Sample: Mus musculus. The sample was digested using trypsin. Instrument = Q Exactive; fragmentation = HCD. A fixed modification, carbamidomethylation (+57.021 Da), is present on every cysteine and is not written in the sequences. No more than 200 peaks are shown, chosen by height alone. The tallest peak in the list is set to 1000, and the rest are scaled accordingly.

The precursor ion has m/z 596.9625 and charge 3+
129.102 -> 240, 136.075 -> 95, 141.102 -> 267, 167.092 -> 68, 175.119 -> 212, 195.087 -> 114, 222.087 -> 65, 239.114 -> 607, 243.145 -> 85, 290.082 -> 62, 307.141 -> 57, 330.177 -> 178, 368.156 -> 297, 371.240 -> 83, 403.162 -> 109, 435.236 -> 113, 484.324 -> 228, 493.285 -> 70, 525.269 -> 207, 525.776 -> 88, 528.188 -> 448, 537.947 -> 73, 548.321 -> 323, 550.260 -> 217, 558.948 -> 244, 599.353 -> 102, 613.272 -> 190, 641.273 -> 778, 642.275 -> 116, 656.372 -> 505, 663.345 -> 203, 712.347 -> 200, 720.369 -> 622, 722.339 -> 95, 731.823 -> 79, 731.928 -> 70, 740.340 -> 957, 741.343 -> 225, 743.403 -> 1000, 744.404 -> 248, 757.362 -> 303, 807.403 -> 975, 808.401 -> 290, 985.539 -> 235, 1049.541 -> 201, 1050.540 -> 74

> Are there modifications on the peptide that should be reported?
Affirmative: a diglycine remnant of ubiquitin on K7 and oxidation on M13.

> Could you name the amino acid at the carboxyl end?
Arginine, R.

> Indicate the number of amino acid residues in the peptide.
Residue count: 14.

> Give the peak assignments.
175.12 [y1]; 239.11 [b2]; 290.08 [internal-EC]; 330.18 [internal-K[+114.0429]S]; 368.16 [b3]; 371.24 [y3-64]; 403.16 [internal-ECL]; 435.24 [y3]; 484.32 [y4-64]; 525.27 [y8^2+]; 528.19 [b4]; 548.32 [y4]; 599.35 [y5-64]; 613.27 [a5]; 641.27 [b5]; 642.28 [b5 13C]; 656.37 [y6-64]; 663.35 [y5]; 712.35 [a6]; 720.37 [y6]; 722.34 [b6-18]; 740.34 [b6]; 741.34 [b6 13C]; 743.40 [y7-64]; 744.40 [y7-64 13C]; 807.40 [y7]; 808.40 [y7 13C]; 985.54 [y8-64]; 1049.54 [y8]; 1050.54 [y8 13C]

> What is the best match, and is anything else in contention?
THECLVK[+114.0429]SGDLLM[+15.9949]R [secure, 99%]